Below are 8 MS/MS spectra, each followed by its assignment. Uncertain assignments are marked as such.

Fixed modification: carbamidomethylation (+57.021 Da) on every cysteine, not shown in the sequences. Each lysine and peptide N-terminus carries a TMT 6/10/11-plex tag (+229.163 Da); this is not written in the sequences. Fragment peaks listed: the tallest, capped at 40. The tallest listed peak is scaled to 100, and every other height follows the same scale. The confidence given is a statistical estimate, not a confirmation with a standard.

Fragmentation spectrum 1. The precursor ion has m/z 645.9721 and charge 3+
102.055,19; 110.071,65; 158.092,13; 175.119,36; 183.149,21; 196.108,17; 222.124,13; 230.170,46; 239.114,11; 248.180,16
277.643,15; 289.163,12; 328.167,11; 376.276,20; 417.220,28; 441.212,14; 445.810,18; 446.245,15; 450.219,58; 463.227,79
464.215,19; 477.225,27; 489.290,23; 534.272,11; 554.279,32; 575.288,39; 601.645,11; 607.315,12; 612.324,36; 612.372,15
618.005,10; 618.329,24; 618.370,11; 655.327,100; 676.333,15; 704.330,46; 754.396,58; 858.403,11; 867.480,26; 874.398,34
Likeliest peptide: SEEETS[Phospho]PLVTHQNR, 0.90; SEEET[Phospho]SPLVTHQNR, 0.10
The doubt is over which residue is modified.
Monoisotopic mass: 1934.8938 Da
Ions assigned, assuming the first:
ion	m/z
y5	655.327
imm. H	110.071
y6	754.396
tag ion	230.170
b4	704.330
b3	575.288
y1	175.119
b6-98	874.398
y4	554.279
y3	417.220
y7	867.480
imm. E	102.055
a4	676.333
y4^2	277.643
b2	446.245
y1-17	158.092
y2	289.163
y5^2	328.167
internal-TH	239.114

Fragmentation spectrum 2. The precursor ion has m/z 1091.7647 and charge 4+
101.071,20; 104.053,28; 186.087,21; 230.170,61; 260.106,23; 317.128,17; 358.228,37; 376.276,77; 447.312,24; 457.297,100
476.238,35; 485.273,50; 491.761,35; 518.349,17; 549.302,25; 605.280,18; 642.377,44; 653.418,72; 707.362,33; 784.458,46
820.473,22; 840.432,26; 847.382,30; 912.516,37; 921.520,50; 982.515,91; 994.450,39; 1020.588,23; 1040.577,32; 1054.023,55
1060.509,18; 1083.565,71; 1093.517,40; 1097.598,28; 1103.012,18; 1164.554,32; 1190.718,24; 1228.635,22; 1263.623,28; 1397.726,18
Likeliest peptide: QVPVMQGAGMQGASMQGGSQPGGFS[Phospho]PGQSQVTPQDHEK, 0.90
Monoisotopic mass: 4363.0227 Da
Ions assigned:
ion	m/z
b2	457.297
y6	982.515
y1	376.276
b4	653.418
y7	1083.565
tag ion	230.170
y18-98^2	1054.023
b5	784.458
y3	642.377
b1	358.228
b6	912.516
y6^2	491.761
b8	1040.577
b9	1097.598
imm. M	104.053
y13^2	840.432
internal-MQ	260.106
b10	1228.635
internal-QG	186.087
imm. Q	101.071
y18^2	1103.012
y10	1397.726
internal-MQG	317.128

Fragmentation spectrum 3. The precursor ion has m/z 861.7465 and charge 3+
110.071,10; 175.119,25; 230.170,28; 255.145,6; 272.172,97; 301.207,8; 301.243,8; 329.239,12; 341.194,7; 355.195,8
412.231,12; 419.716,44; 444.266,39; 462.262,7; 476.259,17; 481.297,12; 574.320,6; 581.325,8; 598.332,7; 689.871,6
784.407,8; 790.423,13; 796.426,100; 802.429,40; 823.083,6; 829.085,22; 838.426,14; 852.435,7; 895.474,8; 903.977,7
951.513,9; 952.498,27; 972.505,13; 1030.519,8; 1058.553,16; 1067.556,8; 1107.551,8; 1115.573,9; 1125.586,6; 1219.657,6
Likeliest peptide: VDHGAEIITQS[Phospho]PSRSSVAS[Phospho]PR, 0.35; VDHGAEIIT[Phospho]QSPSRSSVAS[Phospho]PR, 0.30; VDHGAEIITQSPSRS[Phospho]SVAS[Phospho]PR, 0.20; VDHGAEIITQSPS[Phospho]RSSVAS[Phospho]PR, 0.10
The doubt is over which residue is modified.
Ions assigned, assuming the first:
ion	m/z
y2	272.172
b6^2	419.716
b2	444.266
tag ion	230.170
y1	175.119
prec-98^3	829.085
b7^2	476.259
b6	838.426
b1	329.239
y4-98	412.231
imm. H	110.071
b7	951.513
b5^2	355.195
b15-98^2	895.474
a1	301.243
b3	581.325
b19-98^2	1107.551
y3-98	341.194
y6-98	598.332
y2-17	255.145
b9-18^2	574.320

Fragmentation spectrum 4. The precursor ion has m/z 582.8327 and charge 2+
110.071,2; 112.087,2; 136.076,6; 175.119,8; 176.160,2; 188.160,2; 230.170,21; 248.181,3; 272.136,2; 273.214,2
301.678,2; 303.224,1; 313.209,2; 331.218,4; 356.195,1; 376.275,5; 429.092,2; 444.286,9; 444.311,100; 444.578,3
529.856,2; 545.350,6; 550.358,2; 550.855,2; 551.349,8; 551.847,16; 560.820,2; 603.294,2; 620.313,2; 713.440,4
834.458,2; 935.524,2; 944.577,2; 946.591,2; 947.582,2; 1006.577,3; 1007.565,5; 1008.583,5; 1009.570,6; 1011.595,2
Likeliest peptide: TITPAYNR, 0.90
Monoisotopic mass: 1163.6502 Da
Ions assigned:
ion	m/z
tag ion	230.170
y1	175.119
b3	545.350
imm. Y	136.076
b1	331.218
b5	713.440
y5	620.313
imm. R-17	112.087
y5-17	603.294
y2-17	272.136
a1	303.224

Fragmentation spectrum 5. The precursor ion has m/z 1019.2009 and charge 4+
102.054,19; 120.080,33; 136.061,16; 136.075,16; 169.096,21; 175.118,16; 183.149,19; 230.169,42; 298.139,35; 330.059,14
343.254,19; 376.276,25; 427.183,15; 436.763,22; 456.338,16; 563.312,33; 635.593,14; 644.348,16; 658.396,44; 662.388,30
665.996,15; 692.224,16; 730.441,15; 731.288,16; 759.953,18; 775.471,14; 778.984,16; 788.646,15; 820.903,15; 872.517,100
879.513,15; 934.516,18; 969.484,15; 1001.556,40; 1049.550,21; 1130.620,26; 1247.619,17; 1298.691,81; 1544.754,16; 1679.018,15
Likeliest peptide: LISDFEDT[Phospho]DGEGGAYT[Phospho]DNELDEPAEEPLVSSITR, 0.40; LISDFEDT[Phospho]DGEGGAY[Phospho]TDNELDEPAEEPLVSSITR, 0.30; LISDFEDTDGEGGAY[Phospho]T[Phospho]DNELDEPAEEPLVSSITR, 0.15
The doubt is over which residue is modified.
Ions assigned, assuming the first:
ion	m/z
y8	872.517
y12	1298.691
b4	658.396
tag ion	230.169
y9	1001.556
internal-EPA	298.139
y5	563.312
imm. F	120.080
y6	662.388
y10	1130.620
y8^2	436.763
b7	1049.550
internal-PA	169.096
b1	343.254
imm. E	102.054
b6	934.516
b9-98	1247.619
b2	456.338
y1	175.118
imm. Y	136.075
internal-EPAE	427.183
y7	775.471

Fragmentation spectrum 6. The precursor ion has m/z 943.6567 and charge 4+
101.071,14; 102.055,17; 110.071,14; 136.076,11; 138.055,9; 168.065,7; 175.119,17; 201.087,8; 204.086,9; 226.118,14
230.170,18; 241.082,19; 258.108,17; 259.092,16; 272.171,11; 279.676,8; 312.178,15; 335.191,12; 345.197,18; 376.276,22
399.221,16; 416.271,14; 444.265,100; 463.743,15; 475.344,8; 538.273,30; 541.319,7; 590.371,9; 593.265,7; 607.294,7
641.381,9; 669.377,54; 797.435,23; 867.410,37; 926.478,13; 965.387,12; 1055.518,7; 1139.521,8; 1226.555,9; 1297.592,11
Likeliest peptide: DVPQQEEEAEGNYQESWQASGSQPYS[Phospho]PEHR, 0.99
Monoisotopic mass: 3770.5961 Da
Ions assigned:
ion	m/z
b2	444.265
b4	669.377
y7-98	867.410
y4	538.273
b5	797.435
internal-EE-18	241.082
tag ion	230.170
b1	345.197
imm. E	102.055
y1	175.119
internal-QE	258.108
internal-EE	259.092
y2	312.178
internal-PQ	226.118
imm. Q	101.071
a2	416.271
imm. H	110.071
b6	926.478
y7	965.387
y12-98	1297.592
imm. Y	136.076
a4	641.381
y11-98	1226.555
y10-98	1139.521
internal-EA	201.087
y5-98	607.294
b7	1055.518
b3	541.319

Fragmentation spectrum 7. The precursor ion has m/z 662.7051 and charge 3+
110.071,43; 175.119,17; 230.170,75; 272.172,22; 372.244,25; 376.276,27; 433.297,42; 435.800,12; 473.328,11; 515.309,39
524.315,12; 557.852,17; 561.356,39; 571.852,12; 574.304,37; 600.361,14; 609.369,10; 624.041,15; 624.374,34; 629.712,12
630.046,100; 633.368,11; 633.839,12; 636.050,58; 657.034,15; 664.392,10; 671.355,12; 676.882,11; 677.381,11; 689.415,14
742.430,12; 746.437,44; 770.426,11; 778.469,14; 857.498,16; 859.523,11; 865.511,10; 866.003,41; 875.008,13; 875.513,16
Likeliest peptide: S[Phospho]KSATNLGQQGK, 0.50; SKS[Phospho]ATNLGQQGK, 0.45
The doubt is over which residue is modified.
Ions assigned, assuming the first:
ion	m/z
prec-98^3	630.046
tag ion	230.170
y5	746.437
y2	433.297
b6-98^2	515.309
y3	561.356
y1	376.276
b3-98^2	372.244
prec-17^3	657.034
y4	689.415
b8-98^2	600.361
b7-98^2	571.852
y6	859.523
b9-98^2	664.392

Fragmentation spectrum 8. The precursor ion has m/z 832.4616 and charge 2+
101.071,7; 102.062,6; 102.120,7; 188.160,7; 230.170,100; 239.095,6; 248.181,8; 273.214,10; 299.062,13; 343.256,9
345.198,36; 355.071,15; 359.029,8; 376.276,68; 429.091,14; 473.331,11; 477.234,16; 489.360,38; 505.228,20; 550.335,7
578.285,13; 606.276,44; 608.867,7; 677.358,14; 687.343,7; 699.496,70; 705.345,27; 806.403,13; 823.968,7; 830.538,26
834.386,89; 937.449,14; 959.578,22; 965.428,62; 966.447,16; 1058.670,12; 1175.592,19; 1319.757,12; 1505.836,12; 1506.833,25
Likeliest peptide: DCTVEMPILK, 0.99
Monoisotopic mass: 1662.9090 Da
Ions assigned:
ion	m/z
tag ion	230.170
b5	834.386
y4	699.496
y1	376.276
b6	965.428
b3	606.276
y2	489.360
b1	345.198
b4	705.345
y5	830.538
y6	959.578
b2	505.228
a2	477.234
a3	578.285

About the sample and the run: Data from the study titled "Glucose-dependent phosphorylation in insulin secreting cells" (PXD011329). The sample is from Rattus norvegicus. RIPA lysis, TCEP reduction, iodoacetamide alkylation, methanol/chloroform precipitation, trypsin/LysC digestion, TMT10plex labelling and pooling, TiO2 phosphopeptide enrichment; nano RP-LC MS/MS on an LTQ Orbitrap Elite with C18 PepMap columns. Cleavage enzyme: trypsin. Mass spectrometer used: LTQ Orbitrap Elite.